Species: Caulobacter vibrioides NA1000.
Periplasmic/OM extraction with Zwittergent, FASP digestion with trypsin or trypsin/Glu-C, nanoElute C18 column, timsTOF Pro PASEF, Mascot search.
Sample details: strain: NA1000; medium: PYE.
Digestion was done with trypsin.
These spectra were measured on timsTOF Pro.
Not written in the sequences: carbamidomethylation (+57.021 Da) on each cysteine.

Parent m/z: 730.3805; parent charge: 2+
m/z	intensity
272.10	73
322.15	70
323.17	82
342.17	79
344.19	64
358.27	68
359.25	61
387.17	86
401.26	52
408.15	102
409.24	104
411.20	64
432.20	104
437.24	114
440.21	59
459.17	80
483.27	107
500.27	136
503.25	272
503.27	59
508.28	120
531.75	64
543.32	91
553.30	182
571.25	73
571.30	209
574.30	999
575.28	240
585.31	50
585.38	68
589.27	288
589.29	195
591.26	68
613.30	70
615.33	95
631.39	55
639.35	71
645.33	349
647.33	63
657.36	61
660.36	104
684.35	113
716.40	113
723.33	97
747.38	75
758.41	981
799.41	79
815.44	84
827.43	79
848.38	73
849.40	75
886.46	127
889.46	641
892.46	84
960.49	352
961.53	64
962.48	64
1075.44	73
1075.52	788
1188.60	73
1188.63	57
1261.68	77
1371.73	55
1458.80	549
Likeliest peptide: SALLDAMLAANVDR (confidence 0.99)
Modifications: none
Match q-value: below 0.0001
Protein: Coenzyme Q-binding protein (CCNA_01810, A0A0H3C8V5)
Species: Caulobacter vibrioides
Precursor neutral mass: 1458.746 Da
Explained peaks:
ion	m/z
y5	574.30
y7	758.41
y10	1075.52
y8	889.46
y9	960.49
y6	645.33
y4	503.25
b6	571.30
b6-H2O	553.30
b5	500.27
b9	886.46
b7-H2O	684.35
b8	815.44
y11	1188.60